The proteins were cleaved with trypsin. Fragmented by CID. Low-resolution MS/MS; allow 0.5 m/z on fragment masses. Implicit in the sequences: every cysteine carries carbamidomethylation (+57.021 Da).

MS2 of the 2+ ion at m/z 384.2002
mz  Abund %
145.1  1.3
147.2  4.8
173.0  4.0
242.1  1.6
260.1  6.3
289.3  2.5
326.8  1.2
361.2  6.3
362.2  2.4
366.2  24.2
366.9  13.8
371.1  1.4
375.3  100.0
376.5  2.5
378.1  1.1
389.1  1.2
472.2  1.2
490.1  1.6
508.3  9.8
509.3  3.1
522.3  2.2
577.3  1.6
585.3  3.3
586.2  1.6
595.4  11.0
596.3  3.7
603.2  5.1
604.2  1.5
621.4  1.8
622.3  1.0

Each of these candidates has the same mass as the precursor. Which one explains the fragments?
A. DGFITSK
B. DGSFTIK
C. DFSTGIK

Chosen: B (DGSFTIK). Matching b and y ions: 5 for A, 8 for B and 5 for C.

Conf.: confident
Identified fragments: {"precursor-H2O++": 375.3, "y5": 595.4, "b5 or y4": 508.3, "y3": 361.2, "b6-H2O": 603.2, "y1": 147.2, "b2": 173.0, "y5 13C": 596.3, "y5-H2O++": 289.3, "b6-H2O 13C": 604.2}